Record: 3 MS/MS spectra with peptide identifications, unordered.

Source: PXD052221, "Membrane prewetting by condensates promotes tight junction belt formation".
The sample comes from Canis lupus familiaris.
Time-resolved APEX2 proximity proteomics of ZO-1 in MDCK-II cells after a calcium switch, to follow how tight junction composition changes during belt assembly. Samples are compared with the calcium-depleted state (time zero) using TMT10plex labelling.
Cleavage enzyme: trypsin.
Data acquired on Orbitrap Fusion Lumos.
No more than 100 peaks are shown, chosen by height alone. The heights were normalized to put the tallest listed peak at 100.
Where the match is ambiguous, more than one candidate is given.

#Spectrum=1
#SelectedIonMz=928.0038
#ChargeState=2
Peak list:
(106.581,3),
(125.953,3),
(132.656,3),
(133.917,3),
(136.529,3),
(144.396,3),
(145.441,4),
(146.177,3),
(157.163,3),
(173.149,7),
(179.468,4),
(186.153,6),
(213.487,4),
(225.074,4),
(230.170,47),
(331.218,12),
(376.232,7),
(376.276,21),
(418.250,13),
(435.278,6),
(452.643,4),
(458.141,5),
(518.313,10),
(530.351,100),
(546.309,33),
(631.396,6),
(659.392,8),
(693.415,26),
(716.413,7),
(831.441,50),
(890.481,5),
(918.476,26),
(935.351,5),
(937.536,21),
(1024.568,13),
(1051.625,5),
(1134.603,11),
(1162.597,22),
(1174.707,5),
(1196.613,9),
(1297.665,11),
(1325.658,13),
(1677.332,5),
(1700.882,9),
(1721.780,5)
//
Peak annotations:
230.17,whole tag
331.22,b1
376.28,y1
418.25,b2
518.31,a3
530.35,y3
546.31,b3
631.40,a4
659.39,b4
693.42,y4
716.41,b5
831.44,b6
890.48,a7
918.48,b7
937.54,y6
1024.57,y7
1134.60,a9
1162.60,b9
1196.61,y9
1297.67,a10
1325.66,b10
Proposed peptide: [+229.1629]-TSQLGDSPFYPGK[+229.1629]
Probability: 0.99
Runners-up: none close
Molecular formula: C79[13C]8H133N17[15N]2O25
Mass error: +0.1 ppm
Explained intensity: 81%
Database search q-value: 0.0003
Precursor neutral mass: 1853.993 Da

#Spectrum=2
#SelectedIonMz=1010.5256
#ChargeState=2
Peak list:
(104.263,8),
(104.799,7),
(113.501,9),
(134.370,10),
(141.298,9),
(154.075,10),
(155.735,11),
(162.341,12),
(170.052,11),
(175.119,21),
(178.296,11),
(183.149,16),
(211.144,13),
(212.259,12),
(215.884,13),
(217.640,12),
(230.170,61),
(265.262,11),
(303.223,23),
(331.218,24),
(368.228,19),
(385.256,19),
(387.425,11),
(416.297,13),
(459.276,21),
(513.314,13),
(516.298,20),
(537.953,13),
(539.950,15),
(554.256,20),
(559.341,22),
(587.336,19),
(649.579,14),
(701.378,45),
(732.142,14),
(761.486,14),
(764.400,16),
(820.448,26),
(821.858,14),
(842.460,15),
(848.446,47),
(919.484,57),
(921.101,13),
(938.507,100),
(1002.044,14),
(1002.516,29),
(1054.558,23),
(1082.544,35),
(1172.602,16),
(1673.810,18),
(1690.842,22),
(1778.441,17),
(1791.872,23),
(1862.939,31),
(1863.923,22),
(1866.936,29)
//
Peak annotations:
175.12,y1
183.15,int. PI-CO
211.14,int. PI
230.17,whole tag
303.22,a1
331.22,b1
368.23,y3-NH3
385.26,y3
459.28,b2
513.31,y4
516.30,b3
554.26,int. PPGSSQ
559.34,a4
587.34,b4
701.38,b5
820.45,a6
848.45,b6
919.48,b7
938.51,y9
1054.56,a8
1082.54,b8
1172.60,y11
Proposed peptide: [+229.1629]-TQGANFAYPPGSSQPIR
Probability: 0.99
Runners-up: none close
Molecular formula: C87[13C]4H139N24[15N]O27
Mass error: -0.5 ppm
Explained intensity: 57%
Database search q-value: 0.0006
Precursor neutral mass: 2019.037 Da

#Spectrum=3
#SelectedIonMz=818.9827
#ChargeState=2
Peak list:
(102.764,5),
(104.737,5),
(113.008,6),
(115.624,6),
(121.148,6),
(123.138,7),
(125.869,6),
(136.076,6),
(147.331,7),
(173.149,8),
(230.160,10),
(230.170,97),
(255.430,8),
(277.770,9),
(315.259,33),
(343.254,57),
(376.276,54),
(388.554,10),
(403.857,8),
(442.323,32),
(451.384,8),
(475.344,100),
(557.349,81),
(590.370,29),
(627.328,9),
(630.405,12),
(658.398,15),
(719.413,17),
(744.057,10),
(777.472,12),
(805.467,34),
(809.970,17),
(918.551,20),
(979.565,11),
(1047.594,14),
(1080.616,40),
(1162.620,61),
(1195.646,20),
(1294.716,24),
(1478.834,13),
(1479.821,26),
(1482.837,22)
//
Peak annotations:
230.17,whole tag
315.26,a1
343.25,b1
376.28,y1
442.32,b2
475.34,y2
557.35,b3
590.37,y3
630.41,a4
658.40,b4
719.41,y4
777.47,a5
805.47,b5
809.97,p-H2O²⁺
918.55,b6
979.57,y6
1047.59,b7
1080.62,y7
1162.62,b8
1195.65,y8
1294.72,y9
Proposed peptide: [+229.1629]-LVDTFLEDVK[+229.1629]
Probability: 0.99
Runners-up: none close
Molecular formula: C70[13C]8H127N13[15N]2O22
Mass error: +1.2 ppm
Explained intensity: 80%
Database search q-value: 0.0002
Species: Bos taurus
Precursor neutral mass: 1635.951 Da